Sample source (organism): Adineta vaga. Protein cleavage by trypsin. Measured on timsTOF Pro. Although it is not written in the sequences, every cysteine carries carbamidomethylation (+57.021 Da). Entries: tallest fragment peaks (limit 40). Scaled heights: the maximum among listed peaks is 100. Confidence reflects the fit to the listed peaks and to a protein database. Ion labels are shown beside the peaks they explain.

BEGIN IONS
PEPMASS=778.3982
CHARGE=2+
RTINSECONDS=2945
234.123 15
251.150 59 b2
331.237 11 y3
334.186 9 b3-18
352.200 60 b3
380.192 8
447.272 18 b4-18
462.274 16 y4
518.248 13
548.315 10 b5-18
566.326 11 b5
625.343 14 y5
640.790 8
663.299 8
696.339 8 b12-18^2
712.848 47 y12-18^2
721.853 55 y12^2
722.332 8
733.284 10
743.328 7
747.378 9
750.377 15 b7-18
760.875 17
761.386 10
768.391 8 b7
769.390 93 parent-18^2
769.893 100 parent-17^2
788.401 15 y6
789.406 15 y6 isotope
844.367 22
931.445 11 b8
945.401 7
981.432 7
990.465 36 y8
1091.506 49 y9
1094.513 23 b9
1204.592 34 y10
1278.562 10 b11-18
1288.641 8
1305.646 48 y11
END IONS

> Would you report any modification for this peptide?
No.

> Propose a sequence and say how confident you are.
LHTLTSDYYMALK [99%]

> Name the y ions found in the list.
y3, y4, y5, y6, y8, y9, y10, y11 and y12.

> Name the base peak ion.
The identity of the m/z 769.893 peak is parent-17^2: the whole peptide after loss of ammonia.

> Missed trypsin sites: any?
No missed cleavages.

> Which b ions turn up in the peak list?
b2, b3, b5, b7, b8 and b9.